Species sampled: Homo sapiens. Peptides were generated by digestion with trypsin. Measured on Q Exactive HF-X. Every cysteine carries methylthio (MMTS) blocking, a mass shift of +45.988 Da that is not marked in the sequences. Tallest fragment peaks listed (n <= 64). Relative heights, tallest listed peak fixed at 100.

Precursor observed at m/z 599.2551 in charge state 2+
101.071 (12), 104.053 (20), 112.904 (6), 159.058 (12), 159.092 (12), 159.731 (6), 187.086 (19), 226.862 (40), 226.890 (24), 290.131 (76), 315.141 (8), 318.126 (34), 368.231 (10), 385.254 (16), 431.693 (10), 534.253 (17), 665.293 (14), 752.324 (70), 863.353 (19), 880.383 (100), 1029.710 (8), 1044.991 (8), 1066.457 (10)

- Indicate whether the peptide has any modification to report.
  No, none.

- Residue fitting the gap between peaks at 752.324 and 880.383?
  The gap equals 128.059 and corresponds to glutamine (Q), which has a residue mass of 128.059.

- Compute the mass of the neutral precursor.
  With 1.00728 as the proton mass, (m/z − 1.00728) × 2 = 1196.496 Da.

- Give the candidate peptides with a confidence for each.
  1. MWQSMCPLR [99%]

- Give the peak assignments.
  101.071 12 imm(Q)
104.053 20 imm(M)
112.904 6 unassigned
159.058 12 unassigned
159.092 12 imm(W)
159.731 6 unassigned
187.086 19 unassigned
226.862 40 unassigned
226.890 24 unassigned
290.131 76 a2
315.141 8 unassigned
318.126 34 b2
368.231 10 y3-NH3
385.254 16 y3
431.693 10 y7-H2O²⁺
534.253 17 y4
665.293 14 y5
752.324 70 y6
863.353 19 y7-NH3
880.383 100 y7
1029.710 8 unassigned
1044.991 8 unassigned
1066.457 10 y8